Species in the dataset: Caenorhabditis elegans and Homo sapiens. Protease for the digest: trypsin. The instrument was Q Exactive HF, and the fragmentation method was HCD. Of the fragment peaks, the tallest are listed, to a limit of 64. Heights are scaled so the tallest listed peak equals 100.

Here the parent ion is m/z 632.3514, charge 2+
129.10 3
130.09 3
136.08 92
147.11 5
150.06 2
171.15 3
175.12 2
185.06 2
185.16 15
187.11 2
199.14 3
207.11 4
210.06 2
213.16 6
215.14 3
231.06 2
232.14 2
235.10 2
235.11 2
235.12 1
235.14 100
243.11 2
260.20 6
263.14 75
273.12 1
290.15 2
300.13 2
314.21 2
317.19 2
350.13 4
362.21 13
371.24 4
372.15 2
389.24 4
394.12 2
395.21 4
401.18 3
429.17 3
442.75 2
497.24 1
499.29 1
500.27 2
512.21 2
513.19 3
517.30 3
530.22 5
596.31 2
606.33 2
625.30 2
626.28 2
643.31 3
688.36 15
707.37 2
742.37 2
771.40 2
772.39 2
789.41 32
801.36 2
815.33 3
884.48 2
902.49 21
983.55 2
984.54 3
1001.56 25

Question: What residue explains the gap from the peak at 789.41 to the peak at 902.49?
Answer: Taking the difference yields 113.08, in agreement with leucine or isoleucine (L/I), residue mass 113.08.

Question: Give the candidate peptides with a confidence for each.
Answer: YVVLTGNQELK (prob. 99%)

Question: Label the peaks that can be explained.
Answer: 129.10 y1-H2O, 130.09 y1-NH3, 136.08 immonium Y, 147.11 y1, 171.15 int. VV-CO, 185.16 int. VL-CO, 199.14 int. VV, 213.16 int. VL, 215.14 int. LT, 235.14 a2, 243.11 int. NQ, 260.20 y2, 263.14 b2, 273.12 int. TGN, 300.13 int. GNQ, 314.21 int. VLT, 362.21 b3, 372.15 int. NQE, 389.24 y3, 395.21 y7²⁺, 401.18 int. TGNQ, 429.17 int. GNQE, 442.75 y8-H2O²⁺, 499.29 y4-H2O, 500.27 y4-NH3, 517.30 y4, 688.36 y6, 771.40 y7-H2O, 772.39 y7-NH3, 789.41 y7, 884.48 y8-H2O, 902.49 y8, 983.55 y9-H2O, 984.54 y9-NH3, 1001.56 y9

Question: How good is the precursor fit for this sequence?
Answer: Theory gives m/z 632.3508; the error is then +0.9 ppm.

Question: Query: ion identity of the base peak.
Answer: m/z 235.14 is labelled a2, which refers to the first 2 residues (YV), charge 1+, minus CO.

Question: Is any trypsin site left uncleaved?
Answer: The peptide contains none.